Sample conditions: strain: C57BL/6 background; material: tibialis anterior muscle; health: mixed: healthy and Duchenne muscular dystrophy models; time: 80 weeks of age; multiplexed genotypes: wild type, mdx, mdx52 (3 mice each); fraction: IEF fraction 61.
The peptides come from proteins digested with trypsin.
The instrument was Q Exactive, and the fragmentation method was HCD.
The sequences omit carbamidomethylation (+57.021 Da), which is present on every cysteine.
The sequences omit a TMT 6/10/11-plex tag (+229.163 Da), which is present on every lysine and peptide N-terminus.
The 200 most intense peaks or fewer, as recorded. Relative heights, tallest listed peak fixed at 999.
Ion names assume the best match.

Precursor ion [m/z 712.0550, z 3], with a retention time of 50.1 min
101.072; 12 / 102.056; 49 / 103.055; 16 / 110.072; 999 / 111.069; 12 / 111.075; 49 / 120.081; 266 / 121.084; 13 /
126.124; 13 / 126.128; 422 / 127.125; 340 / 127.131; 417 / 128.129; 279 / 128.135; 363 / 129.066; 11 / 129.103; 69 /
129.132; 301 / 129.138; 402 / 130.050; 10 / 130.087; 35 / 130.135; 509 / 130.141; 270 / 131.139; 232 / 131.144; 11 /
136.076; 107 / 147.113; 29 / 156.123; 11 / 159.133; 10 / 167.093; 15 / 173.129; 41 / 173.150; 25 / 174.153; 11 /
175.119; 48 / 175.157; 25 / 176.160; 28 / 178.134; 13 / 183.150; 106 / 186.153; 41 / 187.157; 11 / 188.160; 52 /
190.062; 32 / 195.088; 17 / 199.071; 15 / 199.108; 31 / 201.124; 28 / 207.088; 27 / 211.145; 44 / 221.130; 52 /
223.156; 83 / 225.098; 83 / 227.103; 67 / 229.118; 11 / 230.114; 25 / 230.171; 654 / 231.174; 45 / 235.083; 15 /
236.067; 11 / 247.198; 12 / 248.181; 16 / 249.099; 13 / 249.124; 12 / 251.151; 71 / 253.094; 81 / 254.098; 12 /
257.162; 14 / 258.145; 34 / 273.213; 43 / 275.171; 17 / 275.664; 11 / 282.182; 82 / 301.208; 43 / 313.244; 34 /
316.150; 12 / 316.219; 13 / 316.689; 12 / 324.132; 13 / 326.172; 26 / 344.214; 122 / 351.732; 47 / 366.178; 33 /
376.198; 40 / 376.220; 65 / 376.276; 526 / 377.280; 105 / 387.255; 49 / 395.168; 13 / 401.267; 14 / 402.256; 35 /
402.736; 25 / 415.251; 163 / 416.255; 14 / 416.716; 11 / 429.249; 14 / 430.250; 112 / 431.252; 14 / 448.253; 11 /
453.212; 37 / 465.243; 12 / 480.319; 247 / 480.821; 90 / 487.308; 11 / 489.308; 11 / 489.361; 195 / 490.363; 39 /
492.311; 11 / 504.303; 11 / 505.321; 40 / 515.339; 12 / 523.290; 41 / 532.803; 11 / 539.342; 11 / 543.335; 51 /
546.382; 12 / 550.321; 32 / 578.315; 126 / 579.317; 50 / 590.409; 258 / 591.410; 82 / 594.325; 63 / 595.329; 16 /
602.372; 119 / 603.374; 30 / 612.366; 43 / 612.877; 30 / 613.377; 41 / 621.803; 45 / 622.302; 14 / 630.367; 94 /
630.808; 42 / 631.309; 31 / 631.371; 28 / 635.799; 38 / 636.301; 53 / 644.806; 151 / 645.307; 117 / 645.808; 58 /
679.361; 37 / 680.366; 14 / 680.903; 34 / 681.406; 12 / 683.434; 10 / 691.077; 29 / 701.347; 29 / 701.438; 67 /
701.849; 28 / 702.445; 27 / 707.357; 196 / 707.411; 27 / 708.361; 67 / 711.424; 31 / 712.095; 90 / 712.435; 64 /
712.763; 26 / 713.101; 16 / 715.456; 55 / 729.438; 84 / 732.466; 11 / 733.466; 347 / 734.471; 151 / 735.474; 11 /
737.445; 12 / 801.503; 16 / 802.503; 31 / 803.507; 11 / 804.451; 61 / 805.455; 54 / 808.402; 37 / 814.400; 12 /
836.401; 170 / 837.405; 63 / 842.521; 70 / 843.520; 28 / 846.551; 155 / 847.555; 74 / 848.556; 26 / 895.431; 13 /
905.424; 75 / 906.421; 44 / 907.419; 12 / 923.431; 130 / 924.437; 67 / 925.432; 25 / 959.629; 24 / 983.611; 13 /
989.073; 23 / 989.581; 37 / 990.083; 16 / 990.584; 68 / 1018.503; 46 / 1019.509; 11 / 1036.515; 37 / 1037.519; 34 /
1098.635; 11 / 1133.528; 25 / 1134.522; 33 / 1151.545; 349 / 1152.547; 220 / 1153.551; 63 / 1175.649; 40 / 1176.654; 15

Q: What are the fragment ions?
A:
m/z 376.276: y(1) +K
m/z 489.361: y(2) +L
m/z 590.409: y(3) +T
m/z 733.466: y(4) +E[+14.0157]
m/z 846.551: y(5) +L
m/z 983.611: y(6) +H
m/z 492.311: y(6)^2
m/z 1098.635: y(7) +D
m/z 344.214: b(1) +N
m/z 415.251: b(2) +A
m/z 578.315: b(3) +Y
m/z 707.357: b(4) +E
m/z 836.401: b(5) +E
m/z 923.431: b(6) +S
m/z 1036.515: b(7) +L
m/z 1151.545: b(8) +D
m/z 644.806: b(9)^2 +H
m/z 701.347: b(10)^2 +L
m/z 715.456: y(4)-H2O
m/z 905.424: b(6)-H2O
m/z 1018.503: b(7)-H2O
m/z 1133.528: b(8)-H2O
m/z 1134.522: b(8)-NH3
m/z 635.799: b(9)-H2O^2
m/z 814.400: b(12)-H2O^2
m/z 316.219: a(1)
m/z 387.255: a(2)
m/z 550.321: a(3)
m/z 679.361: a(4)
m/z 808.402: a(5)
m/z 173.129: int SL-CO
m/z 201.124: int SL
m/z 223.156: int HL-CO
m/z 225.098: int DH-CO
m/z 229.118: int LD
m/z 251.151: int HL
m/z 253.094: int DH
m/z 316.150: int SLD
m/z 366.178: int LDH
m/z 453.212: int SLDH
m/z 102.056: imm(E)
m/z 110.072: imm(H)
m/z 136.076: imm(Y)
m/z 230.171: cleaved tag
m/z 126.124: reporter
m/z 126.128: reporter
m/z 127.125: reporter
m/z 127.131: reporter
m/z 128.129: reporter
m/z 128.135: reporter
m/z 129.132: reporter
m/z 129.138: reporter
m/z 130.135: reporter
m/z 130.141: reporter
m/z 131.139: reporter
m/z 131.144: reporter
m/z 111.075: imm(H) isotope
m/z 231.174: cleaved tag isotope
m/z 254.098: int DH isotope
m/z 377.280: y(1) isotope
m/z 416.255: b(2) isotope
m/z 490.363: y(2) isotope
m/z 579.317: b(3) isotope
m/z 591.410: y(3) isotope
m/z 636.301: b(9)-H2O^2 isotope
m/z 645.307: b(9)^2 isotope
m/z 645.808: b(9)^2 2nd isotope
m/z 680.366: a(4) isotope
m/z 701.849: b(10)^2 isotope
m/z 708.361: b(4) isotope
m/z 734.471: y(4) isotope
m/z 735.474: y(4) 2nd isotope
m/z 837.405: b(5) isotope
m/z 847.555: y(5) isotope
m/z 848.556: y(5) 2nd isotope
m/z 906.421: b(6)-H2O isotope
m/z 907.419: b(6)-H2O 2nd isotope
m/z 924.437: b(6) isotope
m/z 925.432: b(6) 2nd isotope
m/z 1019.509: b(7)-H2O isotope
m/z 1037.519: b(7) isotope
m/z 1152.547: b(8) isotope
m/z 1153.551: b(8) 2nd isotope

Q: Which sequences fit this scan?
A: NAYEESLDHLE[+14.0157]TLK
Estimated probability: 90%